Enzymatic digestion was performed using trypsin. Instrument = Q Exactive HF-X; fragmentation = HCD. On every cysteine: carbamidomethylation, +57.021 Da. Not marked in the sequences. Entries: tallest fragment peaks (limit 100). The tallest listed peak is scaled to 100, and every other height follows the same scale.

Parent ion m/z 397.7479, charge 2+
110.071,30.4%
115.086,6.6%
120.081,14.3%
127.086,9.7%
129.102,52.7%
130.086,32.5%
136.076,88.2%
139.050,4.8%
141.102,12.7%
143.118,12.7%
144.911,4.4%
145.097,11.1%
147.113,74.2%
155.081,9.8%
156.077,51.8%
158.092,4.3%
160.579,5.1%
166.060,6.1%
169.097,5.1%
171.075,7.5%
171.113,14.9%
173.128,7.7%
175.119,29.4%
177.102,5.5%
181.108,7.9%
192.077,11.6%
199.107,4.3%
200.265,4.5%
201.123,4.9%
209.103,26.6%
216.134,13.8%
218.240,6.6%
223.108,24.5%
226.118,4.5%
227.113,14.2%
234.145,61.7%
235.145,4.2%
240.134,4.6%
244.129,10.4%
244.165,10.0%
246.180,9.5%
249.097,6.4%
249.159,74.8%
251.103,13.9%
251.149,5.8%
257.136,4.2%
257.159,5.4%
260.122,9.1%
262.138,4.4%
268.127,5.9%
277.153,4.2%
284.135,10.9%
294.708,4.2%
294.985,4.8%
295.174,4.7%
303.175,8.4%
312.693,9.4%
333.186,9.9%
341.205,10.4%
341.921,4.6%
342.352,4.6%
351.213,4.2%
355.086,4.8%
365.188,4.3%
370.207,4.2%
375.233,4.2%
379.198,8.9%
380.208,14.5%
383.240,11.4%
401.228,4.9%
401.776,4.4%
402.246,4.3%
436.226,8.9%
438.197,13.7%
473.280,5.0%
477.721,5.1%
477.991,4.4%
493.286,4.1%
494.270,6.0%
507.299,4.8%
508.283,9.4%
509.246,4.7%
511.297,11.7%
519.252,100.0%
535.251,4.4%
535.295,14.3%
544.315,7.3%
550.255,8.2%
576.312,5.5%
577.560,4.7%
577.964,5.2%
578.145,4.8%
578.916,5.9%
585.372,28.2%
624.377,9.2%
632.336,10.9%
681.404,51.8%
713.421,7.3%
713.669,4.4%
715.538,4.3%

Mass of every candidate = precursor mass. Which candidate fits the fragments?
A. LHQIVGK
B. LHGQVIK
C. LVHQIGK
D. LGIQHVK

D (LGIQHVK).

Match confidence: very strong
Identified fragments: imm H (110.071), y1-H2O (129.102), y1-NH3 (130.086), a2 (143.118), y1 (147.113), b2 (171.113), y2 (246.180), y5++ (312.693), y6++ (341.205), y3 (383.240), y4-H2O (493.286), y4-NH3 (494.270), y4 (511.297), y5 (624.377), y6 (681.404)